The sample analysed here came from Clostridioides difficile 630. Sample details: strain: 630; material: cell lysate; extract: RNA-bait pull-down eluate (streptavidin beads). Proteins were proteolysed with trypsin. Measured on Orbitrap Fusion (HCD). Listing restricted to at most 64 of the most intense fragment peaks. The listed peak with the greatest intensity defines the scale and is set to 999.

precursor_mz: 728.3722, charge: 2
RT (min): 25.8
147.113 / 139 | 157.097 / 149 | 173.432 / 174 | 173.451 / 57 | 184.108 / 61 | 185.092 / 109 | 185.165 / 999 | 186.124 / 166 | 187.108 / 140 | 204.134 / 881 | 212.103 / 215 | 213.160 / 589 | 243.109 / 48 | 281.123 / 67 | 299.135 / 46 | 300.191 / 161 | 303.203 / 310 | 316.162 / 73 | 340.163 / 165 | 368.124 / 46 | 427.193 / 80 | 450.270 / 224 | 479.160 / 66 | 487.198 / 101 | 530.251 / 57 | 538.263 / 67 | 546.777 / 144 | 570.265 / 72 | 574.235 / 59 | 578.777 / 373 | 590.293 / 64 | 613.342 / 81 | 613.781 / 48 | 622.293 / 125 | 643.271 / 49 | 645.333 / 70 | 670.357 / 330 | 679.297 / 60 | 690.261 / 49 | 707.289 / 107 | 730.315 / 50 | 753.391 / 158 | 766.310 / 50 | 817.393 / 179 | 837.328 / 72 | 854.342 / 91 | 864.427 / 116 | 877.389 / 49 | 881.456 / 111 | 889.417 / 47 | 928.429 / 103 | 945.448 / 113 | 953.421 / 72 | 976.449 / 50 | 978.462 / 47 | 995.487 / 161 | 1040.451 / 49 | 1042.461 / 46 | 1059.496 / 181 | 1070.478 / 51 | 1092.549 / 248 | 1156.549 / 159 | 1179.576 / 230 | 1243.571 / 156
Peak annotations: y1 +K = 147.11; y2 +G = 204.13; y3 +V = 303.20; y4 +F = 450.27; y5 +Y = 613.34; y6 +G = 670.36; y7 +M[Oxidation] = 817.39; y8 +Q = 945.45; y9 +N = 1059.50; y9++ = 530.25; y10 +P = 1156.55; y10++ = 578.78; y11 +S = 1243.57; y11++ = 622.29; b2 +IV = 213.16; b3 +S = 300.19; y2-H2O = 186.12; y2-NH3 = 187.11; y7-CH4SO = 753.39; y8-CH4SO = 881.46; y8-NH3 = 928.43; y9-NH3 = 1042.46; y10-CH4SO = 1092.55; y10-CH4SO++ = 546.78; y10-NH3++ = 570.27; y11-CH4SO = 1179.58; y11-CH4SO++ = 590.29; y11-NH3++ = 613.78; a2 = 185.17; int VG = 157.10; int PN-CO = 184.11; int SP = 185.09; int PN = 212.10; int NQ = 243.11; int SPN-H2O = 281.12; int SPN = 299.14; int PNQ = 340.16; int M[Oxidation]GY = 368.12; int SPNQ = 427.19; int PNQM[Oxidation] = 487.20
Best candidate: IVSPNQM[Oxidation]GYFVGK
Est. probability: 99%
PTMs: oxidation on M7 | Theoretical neutral mass: 1454.7228 Da | Matched intensity: 82% | Backbone bonds with an ion: 11 of 12 | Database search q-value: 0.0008 | Order not shown by the fragments: I1-V2